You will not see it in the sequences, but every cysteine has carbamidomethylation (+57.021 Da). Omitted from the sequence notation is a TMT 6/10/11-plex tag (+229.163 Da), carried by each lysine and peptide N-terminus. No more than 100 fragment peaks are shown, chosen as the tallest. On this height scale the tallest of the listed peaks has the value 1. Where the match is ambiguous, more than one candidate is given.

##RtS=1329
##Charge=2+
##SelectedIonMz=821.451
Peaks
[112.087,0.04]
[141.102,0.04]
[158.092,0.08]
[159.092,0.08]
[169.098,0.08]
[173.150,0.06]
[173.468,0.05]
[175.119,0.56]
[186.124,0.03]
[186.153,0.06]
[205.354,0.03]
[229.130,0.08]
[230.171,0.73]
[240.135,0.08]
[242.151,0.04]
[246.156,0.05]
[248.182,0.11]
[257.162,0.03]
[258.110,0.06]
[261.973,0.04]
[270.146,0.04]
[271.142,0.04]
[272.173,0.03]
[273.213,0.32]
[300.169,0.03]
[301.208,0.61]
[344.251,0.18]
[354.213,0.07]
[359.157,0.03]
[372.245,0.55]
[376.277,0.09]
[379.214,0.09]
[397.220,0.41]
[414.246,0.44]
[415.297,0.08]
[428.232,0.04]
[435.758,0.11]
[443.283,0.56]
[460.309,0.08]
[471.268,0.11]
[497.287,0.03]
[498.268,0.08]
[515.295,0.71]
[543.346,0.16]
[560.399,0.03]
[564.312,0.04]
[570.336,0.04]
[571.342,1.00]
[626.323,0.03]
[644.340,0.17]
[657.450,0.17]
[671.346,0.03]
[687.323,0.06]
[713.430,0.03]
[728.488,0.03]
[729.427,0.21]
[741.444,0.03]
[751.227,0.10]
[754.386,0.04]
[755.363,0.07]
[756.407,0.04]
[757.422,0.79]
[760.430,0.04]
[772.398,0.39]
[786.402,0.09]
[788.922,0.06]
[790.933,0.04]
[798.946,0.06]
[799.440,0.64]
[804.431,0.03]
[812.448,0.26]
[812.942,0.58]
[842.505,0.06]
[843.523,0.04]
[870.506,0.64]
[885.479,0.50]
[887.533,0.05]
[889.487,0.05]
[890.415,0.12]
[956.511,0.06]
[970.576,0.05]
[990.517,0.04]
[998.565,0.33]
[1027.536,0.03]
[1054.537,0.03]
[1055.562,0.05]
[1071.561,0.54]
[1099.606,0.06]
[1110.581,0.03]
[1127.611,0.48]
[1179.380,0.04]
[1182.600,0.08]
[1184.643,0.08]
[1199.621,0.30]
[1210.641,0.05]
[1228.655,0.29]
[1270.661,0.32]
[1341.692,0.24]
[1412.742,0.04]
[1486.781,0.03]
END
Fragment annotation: b4 571.342, b5 757.422, intact tag 230.171, y5 515.295, b6 870.506, b1 301.208, p-NH3++ 812.942, y1 175.119, b3 443.283, b2 372.245, y9 1071.561, y8 885.479, b8 1127.611, y4 414.246, y4-NH3 397.220, y7 772.398, b7 998.565, a1 273.213, y11 1270.661, y10 1199.621, b9 1228.655, p-H2O++ 812.448, y12 1341.692, a5 729.427, a2 344.251, y6 644.340, a4 543.346, y1-NH3 158.092, W immonium 159.092, y5-NH3 498.268, internal PA 169.098, y2-NH3 229.130, internal PAA 240.135, y10-NH3 1182.600, y7-NH3 755.363, internal QE 258.110, a6 842.505, a8 1099.606, b9-H2O 1210.641, y2 246.156, a7 970.576, internal PA-CO 141.102, R-NH3 immonium 112.087, y7-H2O 754.386, internal LQ 242.151, internal AAQ 271.142, internal QWL 428.232, internal TPA 270.146, y3-NH3 300.169, y12++ 671.346, b8-NH3 1110.581, y5-H2O 497.287, internal QET 359.157, y9-NH3 1054.537, y6-H2O 626.323
Putative peptide: AAAQWLQETPAAR (0.99)
PTMs: only the fixed ones | Formula: C70[13C]4H117N20[15N]O21 | Calculated mass: 1640.8837 Da | Share of listed intensity explained: 81% | Cleavages seen: 11 of 12 | Species: Chlamydomonas reinhardtii | Observed mass: 1640.887 Da | Order not fixed by the main ion series: P10-A11

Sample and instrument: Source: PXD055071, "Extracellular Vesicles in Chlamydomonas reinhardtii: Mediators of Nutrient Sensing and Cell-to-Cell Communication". Source organism: Chlamydomonas reinhardtii. The proteins were cleaved with trypsin. Recorded with HCD fragmentation (instrument: Orbitrap Fusion).